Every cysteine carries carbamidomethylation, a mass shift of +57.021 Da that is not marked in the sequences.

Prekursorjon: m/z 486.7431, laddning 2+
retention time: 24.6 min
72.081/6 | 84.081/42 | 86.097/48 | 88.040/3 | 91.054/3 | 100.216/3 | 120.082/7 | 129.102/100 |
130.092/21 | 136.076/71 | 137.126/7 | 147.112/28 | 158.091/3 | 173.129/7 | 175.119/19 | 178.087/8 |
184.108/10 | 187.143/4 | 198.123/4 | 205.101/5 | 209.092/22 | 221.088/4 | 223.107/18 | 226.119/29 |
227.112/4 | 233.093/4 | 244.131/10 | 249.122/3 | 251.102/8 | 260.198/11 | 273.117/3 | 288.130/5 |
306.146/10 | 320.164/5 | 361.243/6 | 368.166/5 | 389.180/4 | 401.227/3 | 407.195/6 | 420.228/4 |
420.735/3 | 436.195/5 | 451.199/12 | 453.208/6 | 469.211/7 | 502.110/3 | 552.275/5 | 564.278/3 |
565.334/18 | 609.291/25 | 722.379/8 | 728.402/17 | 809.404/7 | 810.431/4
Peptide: YSIGVYDR
Chance of being right: 70%
Runners-up: YSLGVYDR (prob. 30%)
Neutral mass: 971.472 Da
Interpreted peaks for the leading candidate: imm(V) 72.081 | imm(L/I) 86.097 | imm(D) 88.040 | imm(Y) 136.076 | y1-NH3 158.091 | y1 175.119 | a2 223.107 | b2-H2O 233.093 | b2 251.102 | y2-NH3 273.117 | y3 453.208 | y4 552.275 | y5 609.291 | y6 722.379 | y7 809.404

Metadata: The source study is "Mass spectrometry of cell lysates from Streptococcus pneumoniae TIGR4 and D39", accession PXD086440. The study covers Streptococcus pneumoniae TIGR4 and Streptococcus pneumoniae D39. Filtered lysates separated on Superdex 75 SEC; fractions 4-5 concentrated (10 kDa cutoff), run on 12% SDS-PAGE, Coomassie-stained bands excised and trypsin-digested; LC-MS/MS on Q Exactive HF. Sample conditions: strain: TIGR4; genotype: wild type; material: cell lysate; extract: size-exclusion fractions 4-5, >10 kDa, SDS-PAGE band. Protein digestion was performed with trypsin. The data come from Q Exactive HF.